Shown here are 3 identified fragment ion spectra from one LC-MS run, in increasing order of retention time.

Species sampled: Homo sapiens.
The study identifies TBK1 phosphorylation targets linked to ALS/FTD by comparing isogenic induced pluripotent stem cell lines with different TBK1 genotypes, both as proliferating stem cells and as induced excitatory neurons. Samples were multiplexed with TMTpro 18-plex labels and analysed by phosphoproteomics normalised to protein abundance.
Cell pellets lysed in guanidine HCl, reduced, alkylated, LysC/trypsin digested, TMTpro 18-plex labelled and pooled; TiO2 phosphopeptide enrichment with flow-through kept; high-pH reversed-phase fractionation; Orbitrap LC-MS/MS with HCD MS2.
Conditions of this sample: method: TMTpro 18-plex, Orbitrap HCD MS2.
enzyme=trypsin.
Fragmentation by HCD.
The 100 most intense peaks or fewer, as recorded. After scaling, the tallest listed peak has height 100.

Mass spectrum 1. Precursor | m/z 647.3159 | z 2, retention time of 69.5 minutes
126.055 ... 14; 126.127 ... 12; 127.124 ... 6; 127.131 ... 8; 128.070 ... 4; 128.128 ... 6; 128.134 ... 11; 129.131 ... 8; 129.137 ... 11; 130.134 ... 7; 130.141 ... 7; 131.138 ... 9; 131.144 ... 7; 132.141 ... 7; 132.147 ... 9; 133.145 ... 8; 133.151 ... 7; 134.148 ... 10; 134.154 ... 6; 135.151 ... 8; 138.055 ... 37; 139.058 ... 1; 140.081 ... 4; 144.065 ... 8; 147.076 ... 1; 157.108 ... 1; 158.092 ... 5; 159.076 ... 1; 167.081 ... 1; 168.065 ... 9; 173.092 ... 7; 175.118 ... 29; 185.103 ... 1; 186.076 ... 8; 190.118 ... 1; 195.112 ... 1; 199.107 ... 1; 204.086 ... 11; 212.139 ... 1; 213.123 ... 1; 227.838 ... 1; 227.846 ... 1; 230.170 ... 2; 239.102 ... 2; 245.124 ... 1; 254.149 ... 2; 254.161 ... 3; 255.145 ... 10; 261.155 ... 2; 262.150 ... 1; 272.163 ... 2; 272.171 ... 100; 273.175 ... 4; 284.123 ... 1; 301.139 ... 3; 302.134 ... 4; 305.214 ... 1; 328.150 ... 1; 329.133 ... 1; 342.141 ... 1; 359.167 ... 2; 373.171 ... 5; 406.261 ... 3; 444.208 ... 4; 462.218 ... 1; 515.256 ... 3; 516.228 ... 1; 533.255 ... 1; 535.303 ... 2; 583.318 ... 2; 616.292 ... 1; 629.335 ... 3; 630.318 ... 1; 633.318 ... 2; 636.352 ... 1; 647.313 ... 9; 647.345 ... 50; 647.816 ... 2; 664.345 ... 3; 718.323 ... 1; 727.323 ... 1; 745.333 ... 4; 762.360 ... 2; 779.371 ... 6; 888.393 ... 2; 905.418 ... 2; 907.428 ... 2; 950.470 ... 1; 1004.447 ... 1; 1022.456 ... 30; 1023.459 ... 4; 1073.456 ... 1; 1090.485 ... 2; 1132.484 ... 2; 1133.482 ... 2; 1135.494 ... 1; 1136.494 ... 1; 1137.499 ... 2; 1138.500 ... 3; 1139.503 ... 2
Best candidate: (tmtpro)-TEEDQDPR
Assignment confidence: 0.99
Other contenders: none found
Calculated monoisotopic mass: 1292.6169 Da
Backbone bonds with an ion: 7 of 7
Marked peaks:
  175.118 y1 +R
  272.171 y2 +P
  515.256 y4 +QD
  406.261 b1 +(tmtpro)-T
  535.303 b2 +E
  664.345 b3 +E
  779.371 b4 +D
  907.428 b5 +Q
  1022.456 b6 +D
  157.108 y1-H2O
  158.092 y1-NH3
  254.161 y2-H2O
  255.145 y2-NH3
  1004.447 b6-H2O
  636.352 a3
  647.313 precursor^2
  305.214 whole tag
  126.127 reporter ion
  127.124 reporter ion
  127.131 reporter ion
  128.128 reporter ion
  128.134 reporter ion
  129.131 reporter ion
  129.137 reporter ion
  130.134 reporter ion
  130.141 reporter ion
  131.138 reporter ion
  131.144 reporter ion
  132.141 reporter ion
  132.147 reporter ion
  133.145 reporter ion
  133.151 reporter ion
  134.148 reporter ion
  134.154 reporter ion
  135.151 reporter ion
  273.175 y2 isotope
  647.816 precursor^2 isotope
  1023.459 b6 isotope

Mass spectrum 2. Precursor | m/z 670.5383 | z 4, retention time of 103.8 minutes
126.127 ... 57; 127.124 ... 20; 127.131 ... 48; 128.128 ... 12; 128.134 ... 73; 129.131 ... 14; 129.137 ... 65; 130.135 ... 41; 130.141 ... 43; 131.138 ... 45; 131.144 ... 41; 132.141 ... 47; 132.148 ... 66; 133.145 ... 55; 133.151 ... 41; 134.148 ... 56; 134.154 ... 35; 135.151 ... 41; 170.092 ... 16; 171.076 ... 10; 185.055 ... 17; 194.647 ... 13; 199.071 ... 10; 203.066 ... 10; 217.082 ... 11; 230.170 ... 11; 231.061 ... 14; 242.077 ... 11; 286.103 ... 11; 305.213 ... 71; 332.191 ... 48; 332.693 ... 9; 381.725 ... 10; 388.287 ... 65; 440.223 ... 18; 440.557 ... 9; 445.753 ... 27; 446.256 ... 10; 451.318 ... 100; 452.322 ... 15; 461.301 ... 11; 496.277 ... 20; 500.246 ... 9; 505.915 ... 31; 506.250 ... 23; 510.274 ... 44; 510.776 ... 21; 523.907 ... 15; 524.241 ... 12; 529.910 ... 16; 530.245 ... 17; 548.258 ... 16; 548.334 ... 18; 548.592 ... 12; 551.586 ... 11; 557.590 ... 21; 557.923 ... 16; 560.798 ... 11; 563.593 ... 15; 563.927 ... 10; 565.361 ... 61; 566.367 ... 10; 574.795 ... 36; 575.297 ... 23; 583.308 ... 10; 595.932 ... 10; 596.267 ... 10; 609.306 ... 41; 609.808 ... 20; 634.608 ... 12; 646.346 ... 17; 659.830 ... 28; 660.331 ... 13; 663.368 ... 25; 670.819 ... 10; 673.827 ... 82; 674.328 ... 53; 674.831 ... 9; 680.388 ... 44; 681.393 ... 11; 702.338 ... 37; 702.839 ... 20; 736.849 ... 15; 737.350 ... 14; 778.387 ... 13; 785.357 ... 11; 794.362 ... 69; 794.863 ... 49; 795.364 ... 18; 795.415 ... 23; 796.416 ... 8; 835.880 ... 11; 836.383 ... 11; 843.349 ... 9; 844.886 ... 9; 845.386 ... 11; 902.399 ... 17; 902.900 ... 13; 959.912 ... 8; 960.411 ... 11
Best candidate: (tmtpro)-RSDVQEES(ph)EGS(ph)DTDDNK(tmtpro)
Assignment confidence: 0.85
Other contenders: (tmtpro)-RSDVQEES(ph)EGSDT(ph)DDNK(tmtpro), probability 0.10
The peaks do not settle the modification site.
Calculated monoisotopic mass: 2678.1243 Da
Backbone bonds with an ion: 9 of 16
Marked peaks (best match):
  451.318 y1 +K(tmtpro)
  565.361 y2 +N
  680.388 y3 +D
  795.415 y4 +D
  663.368 b3 +(tmtpro)-RSD
  332.191 b3^2
  381.725 b4^2 +V
  445.753 b5^2 +Q
  510.274 b6^2 +E
  574.795 b7^2 +E
  548.334 y2-NH3
  778.387 y4-NH3
  440.223 y5-NH3^2
  646.346 b3-NH3
  609.306 b8-H3PO4^2
  673.827 b9-H3PO4^2
  702.338 b10-H3PO4^2
  843.349 b12-H3PO4^2
  185.055 int(SD-H2O)
  199.071 int(DT-H2O)
  203.066 int(SD)
  217.082 int(DT)
  231.061 int(DD)
  305.213 whole tag
  126.127 reporter ion
  127.124 reporter ion
  127.131 reporter ion
  128.128 reporter ion
  128.134 reporter ion
  129.131 reporter ion
  129.137 reporter ion
  130.135 reporter ion
  130.141 reporter ion
  131.138 reporter ion
  131.144 reporter ion
  132.141 reporter ion
  132.148 reporter ion
  133.145 reporter ion
  133.151 reporter ion
  134.148 reporter ion
  134.154 reporter ion
  135.151 reporter ion
  332.693 b3^2 isotope
  446.256 b5^2 isotope
  452.322 y1 isotope
  510.776 b6^2 isotope
  566.367 y2 isotope
  575.297 b7^2 isotope
  609.808 b8-H3PO4^2 isotope
  674.328 b9-H3PO4^2 isotope
  674.831 b9-H3PO4^2 2nd isotope
  681.393 y3 isotope
  702.839 b10-H3PO4^2 isotope
  796.416 y4 isotope

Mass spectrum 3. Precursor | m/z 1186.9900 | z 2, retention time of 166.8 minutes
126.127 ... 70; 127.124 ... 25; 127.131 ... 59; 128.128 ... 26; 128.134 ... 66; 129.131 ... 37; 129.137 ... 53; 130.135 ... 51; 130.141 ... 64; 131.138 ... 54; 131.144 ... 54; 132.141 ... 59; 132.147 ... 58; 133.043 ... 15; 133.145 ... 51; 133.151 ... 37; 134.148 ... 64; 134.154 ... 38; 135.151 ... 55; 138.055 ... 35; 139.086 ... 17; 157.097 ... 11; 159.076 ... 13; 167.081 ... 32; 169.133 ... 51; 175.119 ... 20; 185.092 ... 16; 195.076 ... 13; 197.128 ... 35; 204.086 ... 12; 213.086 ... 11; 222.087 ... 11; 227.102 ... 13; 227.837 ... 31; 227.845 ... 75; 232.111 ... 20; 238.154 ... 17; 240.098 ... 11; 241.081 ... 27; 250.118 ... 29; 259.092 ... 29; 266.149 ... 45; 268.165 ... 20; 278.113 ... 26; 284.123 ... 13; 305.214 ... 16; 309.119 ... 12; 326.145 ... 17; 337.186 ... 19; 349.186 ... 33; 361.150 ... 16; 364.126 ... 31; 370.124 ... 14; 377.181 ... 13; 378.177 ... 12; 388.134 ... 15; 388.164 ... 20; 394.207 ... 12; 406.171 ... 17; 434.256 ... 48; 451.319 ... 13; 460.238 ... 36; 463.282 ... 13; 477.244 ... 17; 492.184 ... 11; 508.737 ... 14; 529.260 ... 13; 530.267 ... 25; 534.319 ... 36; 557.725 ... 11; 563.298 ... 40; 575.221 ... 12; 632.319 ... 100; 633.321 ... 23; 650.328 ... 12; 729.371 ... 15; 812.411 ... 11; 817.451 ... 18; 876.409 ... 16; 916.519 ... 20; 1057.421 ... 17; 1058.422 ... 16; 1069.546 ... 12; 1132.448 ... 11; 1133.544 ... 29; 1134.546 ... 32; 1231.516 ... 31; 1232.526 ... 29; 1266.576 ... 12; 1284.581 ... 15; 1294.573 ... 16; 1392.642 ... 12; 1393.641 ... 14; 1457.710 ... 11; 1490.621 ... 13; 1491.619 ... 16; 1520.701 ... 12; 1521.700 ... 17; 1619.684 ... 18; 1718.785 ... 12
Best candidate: (tmtpro)-EES(ph)PM(ox)TGVC(cam)VQQS(ph)PVASS
Assignment confidence: 0.95
Other contenders: none found
Calculated monoisotopic mass: 2371.9639 Da
Backbone bonds with an ion: 6 of 17
Marked peaks:
  460.238 y5
  434.256 b1 +(tmtpro)-E
  563.298 b2 +E
  1132.448 b7
  1231.516 b8 +V
  1490.621 b10 +C(cam)V
  529.260 y6-H3PO4
  632.319 b3-H3PO4
  729.371 b4-H3PO4
  876.409 b5-H3PO4
  1057.421 b6-H2O
  1133.544 b8-H3PO4
  1392.642 b10-H3PO4
  1520.701 b11-H3PO4
  268.165 int(PVA)
  364.126 int(S(ph)PV)
  388.164 int(C(cam)VQ)
  492.184 int(QS(ph)PV)
  133.043 immonium C(cam)
  305.214 whole tag
  126.127 reporter ion
  127.124 reporter ion
  127.131 reporter ion
  128.128 reporter ion
  128.134 reporter ion
  129.131 reporter ion
  129.137 reporter ion
  130.135 reporter ion
  130.141 reporter ion
  131.138 reporter ion
  131.144 reporter ion
  132.141 reporter ion
  132.147 reporter ion
  133.145 reporter ion
  133.151 reporter ion
  134.148 reporter ion
  134.154 reporter ion
  135.151 reporter ion
  633.321 b3-H3PO4 isotope
  1058.422 b6-H2O isotope
  1134.546 b8-H3PO4 isotope
  1232.526 b8 isotope
  1393.641 b10-H3PO4 isotope
  1491.619 b10 isotope
  1521.700 b11-H3PO4 isotope